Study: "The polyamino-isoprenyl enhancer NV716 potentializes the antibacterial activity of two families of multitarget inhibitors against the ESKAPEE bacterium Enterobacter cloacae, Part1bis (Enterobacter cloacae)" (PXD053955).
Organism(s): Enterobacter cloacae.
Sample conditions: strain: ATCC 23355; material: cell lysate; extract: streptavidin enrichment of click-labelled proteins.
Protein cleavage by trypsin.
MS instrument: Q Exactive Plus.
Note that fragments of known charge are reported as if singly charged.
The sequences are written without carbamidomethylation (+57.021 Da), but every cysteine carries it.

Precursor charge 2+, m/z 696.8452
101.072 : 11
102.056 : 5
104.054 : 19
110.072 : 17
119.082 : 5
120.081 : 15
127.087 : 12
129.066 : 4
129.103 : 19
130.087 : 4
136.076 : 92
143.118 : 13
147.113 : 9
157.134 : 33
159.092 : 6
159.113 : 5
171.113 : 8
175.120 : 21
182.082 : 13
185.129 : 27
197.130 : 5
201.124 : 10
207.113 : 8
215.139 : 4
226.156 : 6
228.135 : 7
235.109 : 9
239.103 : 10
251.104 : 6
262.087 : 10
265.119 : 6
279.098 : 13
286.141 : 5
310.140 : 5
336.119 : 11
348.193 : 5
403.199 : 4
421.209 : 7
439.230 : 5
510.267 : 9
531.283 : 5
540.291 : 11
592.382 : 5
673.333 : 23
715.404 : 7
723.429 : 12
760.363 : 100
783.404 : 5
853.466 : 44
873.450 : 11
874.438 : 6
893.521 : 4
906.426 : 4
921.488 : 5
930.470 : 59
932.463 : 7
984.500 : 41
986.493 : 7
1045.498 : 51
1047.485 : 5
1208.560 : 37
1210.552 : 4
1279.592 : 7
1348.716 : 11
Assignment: LAYDGISYATYR
Conf.: 0.99
Mods: none
Chemical formula: C64H93N15O20
Mass error: +2.7 ppm
Cleavages seen: 10 of 11
Observed mass: 1391.676 Da
Identified fragments:
101.072 : 11 = unassigned
102.056 : 5 = unassigned
104.054 : 19 = unassigned
110.072 : 17 = unassigned
119.082 : 5 = unassigned
120.081 : 15 = unassigned
127.087 : 12 = unassigned
129.066 : 4 = unassigned
129.103 : 19 = unassigned
130.087 : 4 = unassigned
136.076 : 92 = imm. Y
143.118 : 13 = int. GI-CO
147.113 : 9 = unassigned
157.134 : 33 = a(2)
159.092 : 6 = unassigned
159.113 : 5 = unassigned
171.113 : 8 = int. GI
175.120 : 21 = y(1)
182.082 : 13 = unassigned
185.129 : 27 = b(2)
197.130 : 5 = unassigned
201.124 : 10 = int. IS
207.113 : 8 = int. AY-CO
215.139 : 4 = unassigned
226.156 : 6 = unassigned
228.135 : 7 = unassigned
235.109 : 9 = int. AY
239.103 : 10 = unassigned
251.104 : 6 = int. SY
262.087 : 10 = unassigned
265.119 : 6 = int. TY
279.098 : 13 = int. YD
286.141 : 5 = int. DGI
310.140 : 5 = unassigned
336.119 : 11 = int. YDG
348.193 : 5 = b(3)
403.199 : 4 = unassigned
421.209 : 7 = int. GISY
439.230 : 5 = y(3)
510.267 : 9 = y(4)
531.283 : 5 = unassigned
540.291 : 11 = unassigned
592.382 : 5 = unassigned
673.333 : 23 = y(5)
715.404 : 7 = unassigned
723.429 : 12 = unassigned
760.363 : 100 = y(6)
783.404 : 5 = unassigned
853.466 : 44 = unassigned
873.450 : 11 = y(7)
874.438 : 6 = unassigned
893.521 : 4 = unassigned
906.426 : 4 = unassigned
921.488 : 5 = unassigned
930.470 : 59 = y(8)
932.463 : 7 = unassigned
984.500 : 41 = unassigned
986.493 : 7 = unassigned
1045.498 : 51 = y(9)
1047.485 : 5 = unassigned
1208.560 : 37 = y(10)
1210.552 : 4 = unassigned
1279.592 : 7 = y(11)
1348.716 : 11 = unassigned